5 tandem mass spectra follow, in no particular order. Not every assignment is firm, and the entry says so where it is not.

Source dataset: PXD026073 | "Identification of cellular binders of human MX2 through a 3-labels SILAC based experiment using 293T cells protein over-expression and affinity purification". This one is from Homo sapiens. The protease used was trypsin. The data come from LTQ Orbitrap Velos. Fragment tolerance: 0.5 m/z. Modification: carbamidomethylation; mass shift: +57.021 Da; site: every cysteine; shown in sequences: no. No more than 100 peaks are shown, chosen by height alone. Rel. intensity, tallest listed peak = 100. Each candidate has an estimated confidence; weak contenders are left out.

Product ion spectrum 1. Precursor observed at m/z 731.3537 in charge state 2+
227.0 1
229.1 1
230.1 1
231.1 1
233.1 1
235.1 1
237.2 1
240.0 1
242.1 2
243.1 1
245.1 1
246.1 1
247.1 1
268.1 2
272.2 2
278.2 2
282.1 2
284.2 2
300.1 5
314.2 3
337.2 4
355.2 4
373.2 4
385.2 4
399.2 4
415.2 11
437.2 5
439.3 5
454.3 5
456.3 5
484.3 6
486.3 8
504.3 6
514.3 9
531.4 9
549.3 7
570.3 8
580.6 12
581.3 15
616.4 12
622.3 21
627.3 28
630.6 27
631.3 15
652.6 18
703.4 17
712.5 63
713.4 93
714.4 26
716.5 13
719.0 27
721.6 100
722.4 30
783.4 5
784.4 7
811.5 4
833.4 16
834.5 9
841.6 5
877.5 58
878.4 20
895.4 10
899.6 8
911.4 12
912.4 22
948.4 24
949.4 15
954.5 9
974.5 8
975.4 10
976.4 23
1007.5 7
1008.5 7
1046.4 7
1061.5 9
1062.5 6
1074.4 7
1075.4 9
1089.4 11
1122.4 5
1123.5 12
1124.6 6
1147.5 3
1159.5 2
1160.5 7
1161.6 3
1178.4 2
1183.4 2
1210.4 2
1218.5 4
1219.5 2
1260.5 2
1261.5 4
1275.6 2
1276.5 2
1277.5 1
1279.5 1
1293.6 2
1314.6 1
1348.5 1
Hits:
1. ISTAIDDMEAYTK[+4.0251]: 60%
2. none of these: 40%
Peak annotations: 284.2 (b3-H2O), 355.2 (b4-H2O), 373.2 (b4), 415.2 (y3), 622.3 (y11-H2O++), 716.5 (b7), 948.4 (a9), 976.4 (y8 or b9), 1089.4 (y9), 1160.5 (y10), 1161.6 (y10 13C), 1261.5 (y11), 1293.6 (b12-H2O)

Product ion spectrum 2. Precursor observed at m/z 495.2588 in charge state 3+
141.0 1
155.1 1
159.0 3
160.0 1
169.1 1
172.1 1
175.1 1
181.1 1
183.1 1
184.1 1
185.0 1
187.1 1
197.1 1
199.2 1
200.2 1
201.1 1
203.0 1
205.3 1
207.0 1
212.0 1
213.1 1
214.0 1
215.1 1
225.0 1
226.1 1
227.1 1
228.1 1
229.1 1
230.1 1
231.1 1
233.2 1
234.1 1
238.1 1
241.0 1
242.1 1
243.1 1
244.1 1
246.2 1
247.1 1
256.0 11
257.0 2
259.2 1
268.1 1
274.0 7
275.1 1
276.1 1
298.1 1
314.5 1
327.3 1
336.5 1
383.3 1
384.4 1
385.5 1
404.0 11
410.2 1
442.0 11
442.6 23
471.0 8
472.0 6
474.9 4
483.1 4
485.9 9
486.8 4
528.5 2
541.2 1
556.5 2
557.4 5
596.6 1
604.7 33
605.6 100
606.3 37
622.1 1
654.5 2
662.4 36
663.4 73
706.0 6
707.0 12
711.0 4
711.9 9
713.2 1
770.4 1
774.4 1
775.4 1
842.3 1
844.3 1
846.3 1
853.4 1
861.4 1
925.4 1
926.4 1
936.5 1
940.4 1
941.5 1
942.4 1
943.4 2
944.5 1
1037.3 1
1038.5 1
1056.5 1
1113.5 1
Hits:
1. ASDPGLPAEEPK[+8.0142]EK[+8.0142]: 90%
Formula: C51[13C]12H102N12[15N]4O24; Source protein: Multifunctional protein CAD (CAD, P27708); Position in protein: 1858-1871; Organism: Homo sapiens
Peak annotations: 159.0 (b2), 256.0 (b3-H2O), 274.0 (b3), 442.6 (y12+++), 557.4 (y10++), 605.6 (y11++), 663.4 (y12++), 707.0 (y13++), 943.4 (y8), 944.5 (y8 13C)

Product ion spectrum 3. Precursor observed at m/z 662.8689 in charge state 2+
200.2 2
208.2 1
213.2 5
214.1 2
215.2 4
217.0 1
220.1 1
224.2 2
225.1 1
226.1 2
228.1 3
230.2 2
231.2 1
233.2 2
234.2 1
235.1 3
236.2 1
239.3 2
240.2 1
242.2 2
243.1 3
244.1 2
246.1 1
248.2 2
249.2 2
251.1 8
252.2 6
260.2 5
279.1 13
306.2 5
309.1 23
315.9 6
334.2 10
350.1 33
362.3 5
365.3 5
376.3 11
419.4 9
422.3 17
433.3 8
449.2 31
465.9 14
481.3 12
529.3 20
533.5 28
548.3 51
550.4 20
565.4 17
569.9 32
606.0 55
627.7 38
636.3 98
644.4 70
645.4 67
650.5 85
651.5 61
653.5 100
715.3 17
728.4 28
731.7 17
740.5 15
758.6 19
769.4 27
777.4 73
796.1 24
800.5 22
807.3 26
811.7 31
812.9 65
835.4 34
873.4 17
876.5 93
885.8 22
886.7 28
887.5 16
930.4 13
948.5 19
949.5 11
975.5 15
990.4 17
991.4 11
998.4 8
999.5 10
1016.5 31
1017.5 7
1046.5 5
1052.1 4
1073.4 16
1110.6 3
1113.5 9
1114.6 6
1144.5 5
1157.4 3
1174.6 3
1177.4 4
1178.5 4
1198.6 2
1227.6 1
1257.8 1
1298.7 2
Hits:
1. DYAVVLNQLGAR[+6.0201]: 99%
Formula: C52[13C]6H95N17O18; Source protein: Cullin-7 (CUL7, Q14999); Position in protein: 741-752; Organism: Homo sapiens
Peak annotations: 235.1 (y2-NH3), 251.1 (a2), 279.1 (b2), 309.1 (y3), 350.1 (b3), 422.3 (y4), 449.2 (b4), 548.3 (b5), 550.4 (y5), 653.5 (p-H2O++), 777.4 (y7), 876.5 (y8), 975.5 (y9), 998.4 (b9-H2O), 999.5 (b9-NH3), 1016.5 (b9), 1017.5 (b9 13C), 1046.5 (y10), 1073.4 (b10), 1144.5 (b11)

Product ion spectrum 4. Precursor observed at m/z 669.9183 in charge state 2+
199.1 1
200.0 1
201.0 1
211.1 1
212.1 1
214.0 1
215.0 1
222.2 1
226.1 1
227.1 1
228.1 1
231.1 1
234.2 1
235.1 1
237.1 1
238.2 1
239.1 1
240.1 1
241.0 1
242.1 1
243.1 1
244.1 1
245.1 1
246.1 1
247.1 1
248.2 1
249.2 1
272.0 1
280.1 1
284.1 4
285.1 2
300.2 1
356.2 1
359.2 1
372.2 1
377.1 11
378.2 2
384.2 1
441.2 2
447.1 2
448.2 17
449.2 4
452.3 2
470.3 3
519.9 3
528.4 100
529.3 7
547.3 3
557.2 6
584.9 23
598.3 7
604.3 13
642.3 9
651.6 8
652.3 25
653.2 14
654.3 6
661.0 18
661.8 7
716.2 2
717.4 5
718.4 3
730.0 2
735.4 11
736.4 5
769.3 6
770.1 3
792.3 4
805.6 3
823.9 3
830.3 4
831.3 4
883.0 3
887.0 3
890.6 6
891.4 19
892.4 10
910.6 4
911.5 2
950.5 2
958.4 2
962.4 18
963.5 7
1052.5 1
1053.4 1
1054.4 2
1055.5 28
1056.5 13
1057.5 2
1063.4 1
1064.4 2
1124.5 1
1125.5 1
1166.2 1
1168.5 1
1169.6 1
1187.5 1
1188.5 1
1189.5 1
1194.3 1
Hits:
1. GLLPQLLGVAPEK[+4.0251]: 95%
Formula: C62H103[2H]4N15O17
Peak annotations: 284.1 (b3), 377.1 (y3), 378.2 (y3 13C), 448.2 (y4), 449.2 (y4 13C), 528.4 (y10++), 547.3 (y5), 584.9 (y11++), 604.3 (y6), 661.0 (p-H2O++), 735.4 (b7), 736.4 (b7 13C), 792.3 (b8), 891.4 (b9), 892.4 (b9 13C), 962.4 (b10), 963.5 (b10 13C), 1055.5 (y10), 1056.5 (y10 13C)

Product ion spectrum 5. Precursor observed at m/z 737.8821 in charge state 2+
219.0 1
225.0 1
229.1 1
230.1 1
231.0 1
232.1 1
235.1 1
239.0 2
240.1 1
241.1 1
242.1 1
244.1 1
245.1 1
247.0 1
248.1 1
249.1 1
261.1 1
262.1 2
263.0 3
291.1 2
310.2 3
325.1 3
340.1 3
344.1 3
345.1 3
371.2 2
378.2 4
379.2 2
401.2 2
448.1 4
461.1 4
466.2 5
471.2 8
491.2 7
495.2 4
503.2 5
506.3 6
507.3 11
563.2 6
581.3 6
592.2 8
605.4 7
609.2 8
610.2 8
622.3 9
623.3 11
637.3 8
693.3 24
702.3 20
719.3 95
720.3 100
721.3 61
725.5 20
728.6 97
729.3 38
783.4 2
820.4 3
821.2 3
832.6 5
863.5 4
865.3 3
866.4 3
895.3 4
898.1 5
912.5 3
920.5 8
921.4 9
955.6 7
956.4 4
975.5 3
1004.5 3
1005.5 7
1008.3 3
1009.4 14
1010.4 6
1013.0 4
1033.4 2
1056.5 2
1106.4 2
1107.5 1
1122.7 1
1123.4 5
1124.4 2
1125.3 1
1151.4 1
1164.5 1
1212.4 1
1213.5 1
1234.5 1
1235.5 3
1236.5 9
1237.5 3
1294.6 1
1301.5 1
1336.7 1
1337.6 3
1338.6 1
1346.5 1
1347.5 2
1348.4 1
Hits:
1. HTLNPEETSSVVR[+6.0201]: 85%
2. none of these: 15%
Formula: C55[13C]6H101N19O23; Source protein: Nucleoporin NUP188 (NUP188, Q5SRE5); Position in protein: 331-343; Organism: Homo sapiens
Peak annotations: 239.0 (b2), 263.0 (y2-NH3), 563.2 (b5), 637.3 (y6-NH3), 728.6 (p-H2O++), 895.3 (y8-NH3), 912.5 (y8), 1009.4 (y9 or b9), 1123.4 (y10), 1124.4 (y10 13C), 1236.5 (y11), 1237.5 (y11 13C), 1337.6 (y12), 1338.6 (y12 13C)